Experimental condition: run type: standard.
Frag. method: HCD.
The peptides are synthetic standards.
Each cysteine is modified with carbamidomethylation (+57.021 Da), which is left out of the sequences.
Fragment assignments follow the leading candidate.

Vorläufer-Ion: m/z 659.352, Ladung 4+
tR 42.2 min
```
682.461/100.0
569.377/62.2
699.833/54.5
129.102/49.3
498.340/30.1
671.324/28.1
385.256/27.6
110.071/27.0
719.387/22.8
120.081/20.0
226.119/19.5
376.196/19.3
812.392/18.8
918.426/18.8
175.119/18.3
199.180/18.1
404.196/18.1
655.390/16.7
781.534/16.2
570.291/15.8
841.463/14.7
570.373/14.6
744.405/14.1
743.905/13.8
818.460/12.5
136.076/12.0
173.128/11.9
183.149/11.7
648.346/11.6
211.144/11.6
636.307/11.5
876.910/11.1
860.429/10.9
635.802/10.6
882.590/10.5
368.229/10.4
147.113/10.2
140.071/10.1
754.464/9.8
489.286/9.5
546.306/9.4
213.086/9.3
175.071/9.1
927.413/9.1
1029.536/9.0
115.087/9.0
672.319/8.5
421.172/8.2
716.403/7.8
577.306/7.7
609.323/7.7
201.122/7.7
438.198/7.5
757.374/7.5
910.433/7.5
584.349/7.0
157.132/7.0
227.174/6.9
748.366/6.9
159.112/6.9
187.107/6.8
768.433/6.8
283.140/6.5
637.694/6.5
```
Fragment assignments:
m/z 175.119: y1
m/z 385.256: y3
m/z 498.340: y4
m/z 569.377: y5
m/z 682.461: y6
m/z 781.534: y7
m/z 570.291: b11²⁺
m/z 635.802: b12²⁺
m/z 671.324: b13²⁺
m/z 699.833: b14²⁺
m/z 748.366: b15²⁺
m/z 812.392: b16²⁺
m/z 876.910: b17²⁺
m/z 368.229: y3-NH3
m/z 918.426: b18-H2O²⁺
m/z 173.128: int(TV-CO)
m/z 183.149: int(LP-CO)
m/z 201.122: int(TV)
m/z 211.144: int(LP)
m/z 226.119: int(PQ)
m/z 283.140: int(GPQ)
m/z 110.071: immonium H
m/z 636.307: b12²⁺ isotope
Interpretation: TKAGQMSHGLQMAGPQETVLALPLR - 98%
Modifications: none; Chemical formula: C113H192N34O34S2; Cleavages seen: 13 of 24; Measured neutral mass: 2633.379 Da; Residues the ladder does not order: T1-Q11, P23-L24